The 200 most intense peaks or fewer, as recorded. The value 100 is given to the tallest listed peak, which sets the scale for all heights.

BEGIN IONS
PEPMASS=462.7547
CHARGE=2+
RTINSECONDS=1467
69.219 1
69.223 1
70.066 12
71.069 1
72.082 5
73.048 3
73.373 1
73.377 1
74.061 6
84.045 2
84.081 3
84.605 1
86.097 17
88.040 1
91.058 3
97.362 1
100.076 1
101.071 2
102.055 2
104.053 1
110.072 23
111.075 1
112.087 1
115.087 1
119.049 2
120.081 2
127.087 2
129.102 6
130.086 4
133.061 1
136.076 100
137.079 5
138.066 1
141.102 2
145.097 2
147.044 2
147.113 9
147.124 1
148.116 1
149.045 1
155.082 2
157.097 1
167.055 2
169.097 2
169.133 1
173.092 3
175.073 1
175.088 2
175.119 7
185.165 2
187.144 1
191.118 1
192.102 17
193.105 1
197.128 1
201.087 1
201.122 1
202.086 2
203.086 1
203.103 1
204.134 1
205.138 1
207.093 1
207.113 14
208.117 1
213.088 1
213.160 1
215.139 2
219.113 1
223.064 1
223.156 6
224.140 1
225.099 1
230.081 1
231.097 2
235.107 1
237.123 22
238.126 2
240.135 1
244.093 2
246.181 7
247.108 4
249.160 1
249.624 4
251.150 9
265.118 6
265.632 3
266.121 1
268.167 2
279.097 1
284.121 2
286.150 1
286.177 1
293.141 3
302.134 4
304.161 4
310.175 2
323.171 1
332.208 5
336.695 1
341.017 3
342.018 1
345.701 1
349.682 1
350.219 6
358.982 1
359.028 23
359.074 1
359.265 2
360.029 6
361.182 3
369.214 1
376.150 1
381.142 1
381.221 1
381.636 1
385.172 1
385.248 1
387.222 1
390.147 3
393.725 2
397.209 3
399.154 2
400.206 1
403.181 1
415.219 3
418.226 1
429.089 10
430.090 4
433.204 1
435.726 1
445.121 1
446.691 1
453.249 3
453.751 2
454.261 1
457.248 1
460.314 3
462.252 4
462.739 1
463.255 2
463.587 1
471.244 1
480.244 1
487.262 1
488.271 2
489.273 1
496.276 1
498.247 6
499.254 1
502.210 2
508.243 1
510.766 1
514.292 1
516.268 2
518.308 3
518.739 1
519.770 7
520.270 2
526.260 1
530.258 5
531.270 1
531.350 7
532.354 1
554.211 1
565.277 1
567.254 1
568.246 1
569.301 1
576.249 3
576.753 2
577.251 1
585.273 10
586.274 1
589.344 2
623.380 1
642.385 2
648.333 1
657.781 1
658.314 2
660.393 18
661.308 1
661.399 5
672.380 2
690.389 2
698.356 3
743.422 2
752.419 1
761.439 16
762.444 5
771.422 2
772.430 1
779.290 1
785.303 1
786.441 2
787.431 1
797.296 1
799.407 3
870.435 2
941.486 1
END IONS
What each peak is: 147.113 = y1 +K; 246.181 = y2 +V; 359.265 = y3 +L; 460.314 = y4 +T; 531.350 = y5 +A; 660.393 = y6 +E; 761.439 = y7 +T; 381.221 = y7 2+; 265.118 = b2 +YT; 129.102 = y1-H2O; 130.086 = y1-NH3; 642.385 = y6-H2O; 247.108 = b2-H2O; 376.150 = b3-H2O; 237.123 = a2; 145.097 = int. AT-CO; 155.082 = int. AT-H2O; 173.092 = int. AT; 185.165 = int. LV-CO; 187.144 = int. TL-CO; 197.128 = int. TL-H2O; 201.087 = int. EA; 203.103 = int. TE-CO; 213.088 = int. TE-H2O; 213.160 = int. LV; 215.139 = int. TL; 231.097 = int. TE; 268.167 = int. ATL-H2O; 284.121 = int. TEA-H2O; 286.177 = int. ATL; 302.134 = int. TEA; 403.181 = int. TEAT; 415.219 = int. EATL; 72.082 = immonium V; 74.061 = immonium T; 84.045 = immonium E-H2O; 84.081 = immonium K-NH3; 86.097 = immonium L/I; 102.055 = immonium E; 136.076 = immonium Y; 137.079 = immonium Y iso1; 148.116 = y1 iso1; 238.126 = a2 iso1; 266.121 = b2 iso1; 532.354 = y5 iso1; 661.399 = y6 iso1; 762.444 = y7 iso1
Candidate peptides:
* YTEATLVK [99%]
Formula: C42H69N9O14
Precursor mass error: -1.7 ppm
Explained intensity: 46%
Protein: DNA topoisomerase 1 (topA, A1AZS7)
Neutral mass: 923.495 Da
Order not shown by the fragments: none

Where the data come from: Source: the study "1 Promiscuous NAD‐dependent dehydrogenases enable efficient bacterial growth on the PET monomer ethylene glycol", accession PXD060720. The sample material stems from Paracoccus denitrificans SD1. Experimental condition: material: cells. Enzyme used for proteolysis: trypsin. Note that the data were acquired on Orbitrap Exploris 480 with HCD fragmentation.